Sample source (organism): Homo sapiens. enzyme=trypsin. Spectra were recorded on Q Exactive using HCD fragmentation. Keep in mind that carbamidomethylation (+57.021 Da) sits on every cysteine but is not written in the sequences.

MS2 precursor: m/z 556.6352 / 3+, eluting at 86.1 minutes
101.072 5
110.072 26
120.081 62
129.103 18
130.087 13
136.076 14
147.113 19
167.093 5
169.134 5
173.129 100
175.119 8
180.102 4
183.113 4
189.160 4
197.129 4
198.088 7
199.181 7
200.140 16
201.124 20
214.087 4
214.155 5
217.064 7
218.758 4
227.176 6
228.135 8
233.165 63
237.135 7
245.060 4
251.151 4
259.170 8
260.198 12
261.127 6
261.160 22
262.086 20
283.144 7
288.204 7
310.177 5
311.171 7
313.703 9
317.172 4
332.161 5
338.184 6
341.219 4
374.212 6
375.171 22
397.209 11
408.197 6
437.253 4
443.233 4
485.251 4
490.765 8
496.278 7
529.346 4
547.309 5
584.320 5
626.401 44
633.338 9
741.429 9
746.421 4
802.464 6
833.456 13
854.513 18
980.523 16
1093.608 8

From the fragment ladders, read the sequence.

The precursor, m/z 556.6352 with charge state 3+, has neutral mass 1666.884 Da.

Beginning at water plus a proton (19.018), read the y ions from the C-terminus:
y1 147.113: +128.095 = K
y2 310.177: +163.064 = Y
y3 397.209: +87.032 = S
y4 496.278: +99.069 = V
y5 633.338: +137.060 = H
y6 746.421: +113.083 = L/I
y7 833.456: +87.035 = S
y8 980.523: +147.067 = F
y9 1093.608: +113.085 = L/I
Final y -> MH+: 574.28 = a gap, not read here

Sequence with mass gaps: <574.28>LFSLHVSYK. Any L could be I.

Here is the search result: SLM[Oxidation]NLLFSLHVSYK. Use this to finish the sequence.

Gap 574.28 -> SLM[Oxidation]NL (574.278)
Total: 1666.875 Da calculated, 1666.884 Da from the precursor.

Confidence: 0.99
Annotated peaks: 147.113 (y1) | 310.177 (y2) | 397.209 (y3) | 496.278 (y4) | 633.338 (y5) | 317.172 (y5²⁺) | 746.421 (y6) | 833.456 (y7) | 980.523 (y8) | 490.765 (y8²⁺) | 1093.608 (y9) | 547.309 (y9²⁺) | 201.124 (b2) | 129.103 (y1-H2O) | 130.087 (y1-NH3) | 183.113 (b2-H2O) | 173.129 (a2) | 199.181 (internal-LL-CO) | 200.140 (internal-NL-CO) | 227.176 (internal-LL) | 228.135 (internal-NL) | 233.165 (internal-LF-CO) | 237.135 (internal-HV) | 251.151 (internal-LH) | 261.127 (internal-LM[Oxidation]) | 261.160 (internal-LF) | 262.086 (internal-M[Oxidation]N) | 338.184 (internal-SLH) | 341.219 (internal-NLL) | 375.171 (internal-LM[Oxidation]N) | 437.253 (internal-SLHV) | 485.251 (internal-FSLH) | 110.072 (immonium H) | 120.081 (immonium F) | 136.076 (immonium Y)